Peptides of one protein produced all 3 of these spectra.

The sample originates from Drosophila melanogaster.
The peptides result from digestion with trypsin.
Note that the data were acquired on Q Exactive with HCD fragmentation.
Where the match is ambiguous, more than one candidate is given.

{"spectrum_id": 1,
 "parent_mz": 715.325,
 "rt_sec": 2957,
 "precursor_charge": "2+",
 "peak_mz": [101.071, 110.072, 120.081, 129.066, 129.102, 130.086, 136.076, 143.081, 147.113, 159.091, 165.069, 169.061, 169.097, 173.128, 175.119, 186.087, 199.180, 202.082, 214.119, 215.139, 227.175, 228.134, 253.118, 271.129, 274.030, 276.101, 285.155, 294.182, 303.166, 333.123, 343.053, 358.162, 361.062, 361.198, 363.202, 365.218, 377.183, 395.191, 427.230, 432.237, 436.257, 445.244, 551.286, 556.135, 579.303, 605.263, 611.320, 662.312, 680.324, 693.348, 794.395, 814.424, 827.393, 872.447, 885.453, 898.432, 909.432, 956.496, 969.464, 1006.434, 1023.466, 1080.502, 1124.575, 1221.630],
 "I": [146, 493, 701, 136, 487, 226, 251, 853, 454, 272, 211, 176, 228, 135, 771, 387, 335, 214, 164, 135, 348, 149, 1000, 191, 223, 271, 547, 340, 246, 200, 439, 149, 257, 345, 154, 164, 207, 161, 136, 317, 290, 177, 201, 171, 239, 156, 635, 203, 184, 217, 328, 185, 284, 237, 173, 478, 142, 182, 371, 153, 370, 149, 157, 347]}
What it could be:
* GQM(ox)QAAFEDAAFK (confidence 0.99)
Peak assignments:
m/z 101.071: immonium Q
m/z 120.081: immonium F
m/z 129.102: y1-H2O
m/z 130.086: y1-NH3
m/z 147.113: y1
m/z 169.061: b2-NH3
m/z 186.087: b2
m/z 294.182: y2
m/z 333.123: b3
m/z 365.218: y3
m/z 436.257: y4
m/z 551.286: y5
m/z 662.312: y6-H2O
m/z 680.324: y6
m/z 827.393: y7
m/z 898.432: y8
m/z 969.464: y9
m/z 1080.502: y10-NH3

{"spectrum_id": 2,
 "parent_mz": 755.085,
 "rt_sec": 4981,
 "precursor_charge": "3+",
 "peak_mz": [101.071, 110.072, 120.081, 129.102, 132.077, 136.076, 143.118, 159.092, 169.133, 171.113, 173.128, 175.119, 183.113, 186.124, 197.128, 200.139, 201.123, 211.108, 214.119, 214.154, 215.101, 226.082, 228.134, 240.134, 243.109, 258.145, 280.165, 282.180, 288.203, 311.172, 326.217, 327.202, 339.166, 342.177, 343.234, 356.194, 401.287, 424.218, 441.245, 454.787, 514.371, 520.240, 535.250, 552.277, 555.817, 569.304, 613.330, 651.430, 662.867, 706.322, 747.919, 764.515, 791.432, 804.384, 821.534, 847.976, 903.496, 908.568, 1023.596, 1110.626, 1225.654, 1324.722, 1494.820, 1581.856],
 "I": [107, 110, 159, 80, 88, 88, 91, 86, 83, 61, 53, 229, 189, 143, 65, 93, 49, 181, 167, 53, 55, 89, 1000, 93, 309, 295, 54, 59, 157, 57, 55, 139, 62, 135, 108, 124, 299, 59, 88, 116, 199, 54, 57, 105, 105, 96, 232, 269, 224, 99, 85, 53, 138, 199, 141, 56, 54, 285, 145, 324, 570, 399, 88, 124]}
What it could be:
* LNVNQLSGIVDSDSGLHIILR (confidence 0.99)
Peak assignments:
m/z 101.071: immonium Q
m/z 110.072: immonium H
m/z 143.118: int GI-CO
m/z 171.113: int GI
m/z 173.128: int LS-CO
m/z 175.119: y1
m/z 183.113: int LS-H2O
m/z 186.124: int NV-CO
m/z 200.139: a2
m/z 201.123: int LS
m/z 211.108: b2-NH3
m/z 214.119: int NV
m/z 215.101: int VD
m/z 228.134: b2
m/z 240.134: int LSG-H2O
m/z 243.109: int NQ
m/z 258.145: int LSG
m/z 288.203: y2
m/z 326.217: y5++
m/z 327.202: b3
m/z 342.177: int VNQ
m/z 356.194: int NQL
m/z 401.287: y3
m/z 424.218: b4-NH3
m/z 441.245: b4
m/z 454.787: y8++
m/z 514.371: y4
m/z 552.277: b5-NH3
m/z 555.817: y10++
m/z 569.304: b5
m/z 613.330: y11++
m/z 651.430: y5
m/z 662.867: y12++
m/z 747.919: y14++
m/z 764.515: y6
m/z 791.432: y15++
m/z 821.534: y7
m/z 847.976: y16++
m/z 903.496: y17-NH3++
m/z 908.568: y8
m/z 1023.596: y9
m/z 1110.626: y10
m/z 1225.654: y11
m/z 1324.722: y12
m/z 1494.820: y14
m/z 1581.856: y15

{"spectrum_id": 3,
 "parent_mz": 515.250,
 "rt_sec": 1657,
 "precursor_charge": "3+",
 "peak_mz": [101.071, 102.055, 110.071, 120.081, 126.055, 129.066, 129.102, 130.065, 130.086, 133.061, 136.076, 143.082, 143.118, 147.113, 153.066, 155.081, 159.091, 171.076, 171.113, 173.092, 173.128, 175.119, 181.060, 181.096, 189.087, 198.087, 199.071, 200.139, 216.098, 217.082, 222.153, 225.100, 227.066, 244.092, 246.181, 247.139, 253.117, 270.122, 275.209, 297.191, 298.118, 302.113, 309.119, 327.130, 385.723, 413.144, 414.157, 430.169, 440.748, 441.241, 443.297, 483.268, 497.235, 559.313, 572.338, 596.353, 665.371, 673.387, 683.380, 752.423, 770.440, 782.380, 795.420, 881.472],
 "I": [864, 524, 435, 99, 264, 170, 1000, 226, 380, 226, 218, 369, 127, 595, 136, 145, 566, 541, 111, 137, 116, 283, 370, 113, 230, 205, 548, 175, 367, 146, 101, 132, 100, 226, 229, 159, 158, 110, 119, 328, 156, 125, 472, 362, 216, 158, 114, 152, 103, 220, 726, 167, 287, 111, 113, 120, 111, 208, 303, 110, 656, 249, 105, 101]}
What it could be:
* ESQWDQPTEPAKK (confidence 0.99)
Peak assignments:
m/z 101.071: immonium Q
m/z 102.055: a1
m/z 129.102: y1-H2O
m/z 130.086: y1-NH3
m/z 147.113: y1
m/z 159.091: immonium W
m/z 189.087: a2
m/z 199.071: b2-H2O
m/z 217.082: b2
m/z 222.153: y4++
m/z 275.209: y2
m/z 297.191: int PAK
m/z 327.130: b3-H2O
m/z 385.723: y7++
m/z 430.169: int QWD
m/z 440.748: y8-H2O++
m/z 441.241: y8-NH3++
m/z 443.297: y4
m/z 572.338: y5
m/z 673.387: y6
m/z 752.423: y7-H2O
m/z 770.440: y7
m/z 881.472: y8-NH3

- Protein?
  Putative peptidyl-prolyl cis-trans isomerase dodo (dod, P54353).

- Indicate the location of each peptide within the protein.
  ESQWDQPTEPAKK (31-43), GQMQAAFEDAAFK (131-143), LNVNQLSGIVDSDSGLHIILR (144-164).

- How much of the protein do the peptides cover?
  47 of 166 residues (28%).